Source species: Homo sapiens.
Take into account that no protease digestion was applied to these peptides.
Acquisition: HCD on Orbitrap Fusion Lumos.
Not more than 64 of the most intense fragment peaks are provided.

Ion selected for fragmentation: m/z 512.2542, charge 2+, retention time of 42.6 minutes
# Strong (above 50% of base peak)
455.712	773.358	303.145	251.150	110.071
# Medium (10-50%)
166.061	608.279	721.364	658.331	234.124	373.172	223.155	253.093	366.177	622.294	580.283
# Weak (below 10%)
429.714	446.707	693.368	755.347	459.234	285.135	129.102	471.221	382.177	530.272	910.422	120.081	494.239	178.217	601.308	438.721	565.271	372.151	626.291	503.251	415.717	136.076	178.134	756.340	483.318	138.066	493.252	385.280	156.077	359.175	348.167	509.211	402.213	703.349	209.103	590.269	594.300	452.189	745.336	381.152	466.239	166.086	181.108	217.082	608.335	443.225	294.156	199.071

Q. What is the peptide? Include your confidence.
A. IHDGAAGVHF - 0.99

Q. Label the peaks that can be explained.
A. {"110.071": "Imm-H", "120.081": "Imm-F", "166.086": "y1", "223.155": "a2", "251.150": "b2", "253.093": "internal HD", "285.135": "y2-H2O", "294.156": "internal GVH", "303.145": "y2", "348.167": "b3-H2O", "366.177": "b3", "381.152": "internal HDGA", "402.213": "y3", "429.714": "b9++", "446.707": "y9-H2O++", "455.712": "y9++", "459.234": "y4", "466.239": "a5", "494.239": "b5", "503.251": "parent-H2O++", "530.272": "y5", "565.271": "b6", "594.300": "a7", "601.308": "y6", "622.294": "b7", "658.331": "y7", "693.368": "a8", "703.349": "b8-H2O", "721.364": "b8", "755.347": "y8-H2O", "773.358": "y8", "910.422": "y9"}

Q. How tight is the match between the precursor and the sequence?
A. Calculated m/z 512.2540 implies an error of +0.5 ppm.

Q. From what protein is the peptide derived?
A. Heterogeneous nuclear ribonucleoprotein F (HNRNPF, P52597), residues 36 to 45.